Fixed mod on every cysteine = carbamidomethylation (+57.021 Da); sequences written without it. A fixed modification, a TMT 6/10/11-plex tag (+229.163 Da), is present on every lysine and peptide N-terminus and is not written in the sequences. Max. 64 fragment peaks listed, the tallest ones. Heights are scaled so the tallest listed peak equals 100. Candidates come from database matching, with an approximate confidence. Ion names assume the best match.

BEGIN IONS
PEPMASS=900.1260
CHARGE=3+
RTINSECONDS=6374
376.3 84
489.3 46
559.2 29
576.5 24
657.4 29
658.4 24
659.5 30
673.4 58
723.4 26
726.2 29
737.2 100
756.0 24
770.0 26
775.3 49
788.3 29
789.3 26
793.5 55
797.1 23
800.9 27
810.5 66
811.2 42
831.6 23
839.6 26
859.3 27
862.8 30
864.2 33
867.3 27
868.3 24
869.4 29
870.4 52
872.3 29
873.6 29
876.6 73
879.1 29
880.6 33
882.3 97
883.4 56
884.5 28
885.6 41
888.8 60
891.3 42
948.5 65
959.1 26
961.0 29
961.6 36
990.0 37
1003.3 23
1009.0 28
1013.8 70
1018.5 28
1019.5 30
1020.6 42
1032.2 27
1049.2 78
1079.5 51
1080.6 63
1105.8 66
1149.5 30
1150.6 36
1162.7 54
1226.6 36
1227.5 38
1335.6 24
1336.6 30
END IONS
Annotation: {"376.3": "y(1)", "489.3": "y(2)", "673.4": "y(4)", "948.5": "y(6)", "1079.5": "y(7)", "1226.6": "y(8)", "775.3": "y(10)^2", "1018.5": "b(7)", "1149.5": "b(8)", "1335.6": "b(9)", "737.2": "b(10)^2", "810.5": "b(11)^2", "1013.8": "b(14)^2", "1049.2": "b(15)^2", "1105.8": "b(16)^2", "659.5": "b(9)-H2O^2"}
Peptide call: GPEYLTQMWHFMCDALIK, probability 0.99
PTMs: only the fixed ones
Monoisotopic mass: 2697.3523 Da
Matched intensity: 34%
Organism: Homo sapiens
Order taken from the database: G1-Q7, C13-D14

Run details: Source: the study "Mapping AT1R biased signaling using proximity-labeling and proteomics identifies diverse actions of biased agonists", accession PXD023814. The sample comes from Homo sapiens. Experimental condition: material: cells (streptavidin-enriched proximity-labeled proteins); genotype: doxycycline-inducible AT1R-APEX overexpression; extract: biotin-streptavidin enrichment; method: TMT multiplexed labeling, Orbitrap. Protease used: trypsin. Fragment ions were generated by CID. Fragment masses are of low resolution, good to about 0.5 m/z.